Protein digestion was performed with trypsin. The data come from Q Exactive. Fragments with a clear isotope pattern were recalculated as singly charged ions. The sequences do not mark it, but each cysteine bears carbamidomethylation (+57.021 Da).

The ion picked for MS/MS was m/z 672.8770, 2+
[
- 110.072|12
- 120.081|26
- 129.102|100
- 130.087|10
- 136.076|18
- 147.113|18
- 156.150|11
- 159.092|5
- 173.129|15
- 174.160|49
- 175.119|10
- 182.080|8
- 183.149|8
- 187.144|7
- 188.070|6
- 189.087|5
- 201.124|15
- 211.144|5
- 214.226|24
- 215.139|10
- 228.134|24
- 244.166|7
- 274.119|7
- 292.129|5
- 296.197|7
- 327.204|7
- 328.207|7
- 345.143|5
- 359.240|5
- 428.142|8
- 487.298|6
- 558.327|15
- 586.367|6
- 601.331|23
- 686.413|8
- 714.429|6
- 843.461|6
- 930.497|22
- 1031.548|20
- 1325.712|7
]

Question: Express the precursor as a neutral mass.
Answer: Take the m/z, subtract 1.00728, multiply what remains by 2, and you get 1343.739 Da.

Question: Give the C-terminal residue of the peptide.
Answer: That is arginine (R).

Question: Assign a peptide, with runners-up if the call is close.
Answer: {"LSLTSEQVQALR": "confident"}

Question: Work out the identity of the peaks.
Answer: 930.497 [y8]; 1031.548 [y9]; 173.129 [a2]; 201.124 [b2]; 175.119 [y1]; 296.197 [b3-H2O]; 843.461 [y7]; 487.298 [y4]; 714.429 [y6]; 586.367 [y5]; 345.143 [int SEQ]; 359.240 [y3]

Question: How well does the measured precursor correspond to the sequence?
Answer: The error is -1.1 ppm, given a calculated m/z of 672.8777.

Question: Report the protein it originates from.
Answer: Protein FAM186A (FAM186A, Q9D9R9), residues 1387 to 1398.

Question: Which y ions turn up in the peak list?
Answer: y1, y3, y4, y5, y6, y7, y8 and y9.

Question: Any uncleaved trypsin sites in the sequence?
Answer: No site was missed.